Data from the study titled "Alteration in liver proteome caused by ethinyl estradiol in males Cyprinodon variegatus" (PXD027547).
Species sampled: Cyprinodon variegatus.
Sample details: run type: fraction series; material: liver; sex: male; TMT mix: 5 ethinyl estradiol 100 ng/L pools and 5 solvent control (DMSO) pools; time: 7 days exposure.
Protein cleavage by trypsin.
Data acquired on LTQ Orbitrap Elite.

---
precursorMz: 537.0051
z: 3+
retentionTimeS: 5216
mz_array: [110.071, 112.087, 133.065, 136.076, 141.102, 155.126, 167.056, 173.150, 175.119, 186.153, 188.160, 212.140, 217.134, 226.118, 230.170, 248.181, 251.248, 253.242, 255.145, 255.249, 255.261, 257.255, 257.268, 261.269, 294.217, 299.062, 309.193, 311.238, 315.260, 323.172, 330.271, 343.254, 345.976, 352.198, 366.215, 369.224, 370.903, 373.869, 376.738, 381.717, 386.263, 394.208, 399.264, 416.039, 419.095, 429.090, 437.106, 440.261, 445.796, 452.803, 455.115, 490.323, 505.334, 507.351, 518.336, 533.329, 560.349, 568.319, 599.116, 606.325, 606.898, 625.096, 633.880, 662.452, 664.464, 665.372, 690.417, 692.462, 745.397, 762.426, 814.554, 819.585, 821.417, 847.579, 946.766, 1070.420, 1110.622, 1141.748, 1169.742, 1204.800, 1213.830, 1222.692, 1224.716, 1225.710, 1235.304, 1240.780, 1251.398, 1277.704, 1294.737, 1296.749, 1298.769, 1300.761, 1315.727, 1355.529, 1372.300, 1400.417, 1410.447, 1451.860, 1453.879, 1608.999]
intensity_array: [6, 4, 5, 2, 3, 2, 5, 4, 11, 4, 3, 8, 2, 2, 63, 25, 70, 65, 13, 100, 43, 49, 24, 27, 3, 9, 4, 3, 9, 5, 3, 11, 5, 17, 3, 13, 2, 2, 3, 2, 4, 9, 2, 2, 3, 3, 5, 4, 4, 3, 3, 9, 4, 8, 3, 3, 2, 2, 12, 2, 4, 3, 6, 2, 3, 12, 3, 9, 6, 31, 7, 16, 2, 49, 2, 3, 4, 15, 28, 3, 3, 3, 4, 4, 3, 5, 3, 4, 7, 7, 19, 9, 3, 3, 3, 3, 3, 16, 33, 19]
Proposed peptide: (+229.16)-LFK(+229.16)PPQAPPR
Estimated probability: 0.99
Other contenders: none in contention
Modifications: a TMT 6/10/11-plex tag on the N-terminus and a TMT 6/10/11-plex tag on K3; Calculated monoisotopic mass: 1607.9917 Da; Mass error: +1.1 ppm; Explained intensity: 33%; Organism: Cyprinodon variegatus; Residues the ladder does not order: none
What each peak is: 230.170 whole tag; 847.579 b3; 762.426 y7; 1169.742 b6; 1608.999 prec; 352.198 y3-NH3; 819.585 a3; 1141.748 a6; 255.145 y2-NH3; 369.224 y3; 665.372 y6; 343.254 b1; 175.119 y1; 490.323 b2; 315.260 a1; 394.208 int PPQA; 745.397 y7-NH3; 633.880 y9²⁺; 323.172 int PPQ; 1240.780 b7; 112.087 imm R-NH3; 440.261 y4; 568.319 y5; 381.717 y7²⁺; 560.349 y8²⁺